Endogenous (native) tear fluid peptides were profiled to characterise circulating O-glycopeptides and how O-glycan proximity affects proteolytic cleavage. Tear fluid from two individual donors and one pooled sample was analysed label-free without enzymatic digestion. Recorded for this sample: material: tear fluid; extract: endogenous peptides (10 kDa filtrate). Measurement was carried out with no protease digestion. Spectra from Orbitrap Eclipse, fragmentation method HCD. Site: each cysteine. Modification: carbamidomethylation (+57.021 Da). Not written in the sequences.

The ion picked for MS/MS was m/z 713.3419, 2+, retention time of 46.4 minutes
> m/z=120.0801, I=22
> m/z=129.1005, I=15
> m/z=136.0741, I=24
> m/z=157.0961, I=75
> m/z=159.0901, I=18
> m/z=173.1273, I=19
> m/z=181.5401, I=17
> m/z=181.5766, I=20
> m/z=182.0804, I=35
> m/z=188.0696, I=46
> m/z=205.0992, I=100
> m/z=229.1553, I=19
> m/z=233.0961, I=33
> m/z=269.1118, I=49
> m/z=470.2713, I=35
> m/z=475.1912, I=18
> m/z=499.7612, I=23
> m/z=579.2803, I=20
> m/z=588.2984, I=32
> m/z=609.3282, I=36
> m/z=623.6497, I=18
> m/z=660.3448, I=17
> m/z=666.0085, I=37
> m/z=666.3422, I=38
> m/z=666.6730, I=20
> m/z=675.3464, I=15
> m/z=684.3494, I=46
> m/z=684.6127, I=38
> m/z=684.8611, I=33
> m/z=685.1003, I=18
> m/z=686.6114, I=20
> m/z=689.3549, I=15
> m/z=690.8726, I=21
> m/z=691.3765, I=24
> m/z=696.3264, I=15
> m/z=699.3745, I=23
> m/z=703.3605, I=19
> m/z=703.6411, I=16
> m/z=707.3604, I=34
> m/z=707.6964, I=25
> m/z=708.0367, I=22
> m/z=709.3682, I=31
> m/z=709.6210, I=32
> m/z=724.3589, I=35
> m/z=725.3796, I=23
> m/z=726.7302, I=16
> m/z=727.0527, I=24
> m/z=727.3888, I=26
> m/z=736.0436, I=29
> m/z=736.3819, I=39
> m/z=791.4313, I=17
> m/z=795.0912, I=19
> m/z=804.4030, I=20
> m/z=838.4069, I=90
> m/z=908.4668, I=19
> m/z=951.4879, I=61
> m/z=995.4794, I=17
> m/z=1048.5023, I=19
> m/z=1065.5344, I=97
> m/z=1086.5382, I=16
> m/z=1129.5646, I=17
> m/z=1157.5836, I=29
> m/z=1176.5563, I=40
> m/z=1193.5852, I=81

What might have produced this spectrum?
* TMQNLNDRLASY (near certain, 99%)

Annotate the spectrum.
205.0992: a2, 1065.5344: y9, 838.4069: y7, 1193.5852: y10, 951.4879: y8, 269.1118: y2, 1176.5563: y10-NH3, 609.3282: y5, 724.3589: y6, 182.0804: y1, 233.0961: b2, 588.2984: y10-H2O^2, 1157.5836: b10, 136.0741: immonium Y, 579.2803: b10^2, 1048.5023: y9-NH3, 475.1912: b4, 1086.5382: b9

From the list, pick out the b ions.
b2, b4, b9 and b10.

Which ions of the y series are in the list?
y1, y2, y5, y6, y7, y8, y9 and y10.

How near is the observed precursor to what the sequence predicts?
The theoretical m/z is 713.3432, which gives an error of -1.8 ppm.

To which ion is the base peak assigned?
The ion observed at m/z 205.0992 is a2. It represents the first 2 residues (TM), charge 1+, minus CO.